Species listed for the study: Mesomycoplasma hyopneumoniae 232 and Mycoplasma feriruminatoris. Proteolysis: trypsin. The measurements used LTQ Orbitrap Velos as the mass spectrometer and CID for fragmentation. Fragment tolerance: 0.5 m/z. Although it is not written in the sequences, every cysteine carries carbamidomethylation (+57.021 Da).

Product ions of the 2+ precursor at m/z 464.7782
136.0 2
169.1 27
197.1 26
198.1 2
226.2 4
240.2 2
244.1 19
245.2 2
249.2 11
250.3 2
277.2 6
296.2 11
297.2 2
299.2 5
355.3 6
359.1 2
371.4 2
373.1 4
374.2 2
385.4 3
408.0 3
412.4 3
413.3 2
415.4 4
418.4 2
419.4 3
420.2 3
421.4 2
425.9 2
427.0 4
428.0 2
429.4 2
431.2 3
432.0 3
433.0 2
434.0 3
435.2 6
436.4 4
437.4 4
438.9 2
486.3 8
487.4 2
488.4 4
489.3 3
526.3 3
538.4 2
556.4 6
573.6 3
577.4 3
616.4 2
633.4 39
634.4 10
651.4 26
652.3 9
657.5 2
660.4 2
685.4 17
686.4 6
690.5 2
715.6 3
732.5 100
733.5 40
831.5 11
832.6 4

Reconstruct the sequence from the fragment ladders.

The precursor at m/z 464.7782, charge 2+, has a neutral mass of 927.542 Da.

y series read C-terminus first; origin at water plus a proton (19.018):
y2 244.1: +225.1 = a gap that may be K/Q + P (this step gives no order)
y3 373.1: +129.0 = E
y4 486.3: +113.2 = L/I
y5 633.4: +147.1 = F
y6 732.5: +99.1 = V
y7 831.5: +99.0 = V
Difference between MH+ and the last y ion: 97.0 = P

b series, read from the N-terminus, beginning at a proton (1.007):
b2 197.1: +196.1 = a gap that may be P + V (this step gives no order)
b3 296.2: +99.1 = V
b5 556.4: +260.2 = a gap that may be E + M, or F + L/I, or L/I + M(+15.99), or P + Y (this step gives no order)
b6 685.4: +129.0 = E
The gap from the last b ion to the whole peptide (MH+, less water) is 225.1, which corresponds to a gap that may be K/Q + P (this step gives no order)

Putting the steps together: PVVFLE[225.1]. This is not a full sequence. Read L as L or I.

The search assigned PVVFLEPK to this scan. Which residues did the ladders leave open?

225.1 Da is PK, whose residues add up to 225.148.
Total: 927.543 Da calculated, 927.542 Da from the precursor.

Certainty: 0.99
Assigned peaks: 244.1 y(2) | 373.1 y(3) | 486.3 y(4) | 633.4 y(5) | 732.5 y(6) | 831.5 y(7) | 197.1 b(2) | 296.2 b(3) | 556.4 b(5) | 685.4 b(6) | 226.2 y(2)-H2O | 355.3 y(3)-H2O | 538.4 b(5)-H2O | 169.1 a(2) | 487.4 y(4) 13C | 634.4 y(5) 13C | 686.4 b(6) 13C | 733.5 y(6) 13C | 832.6 y(7) 13C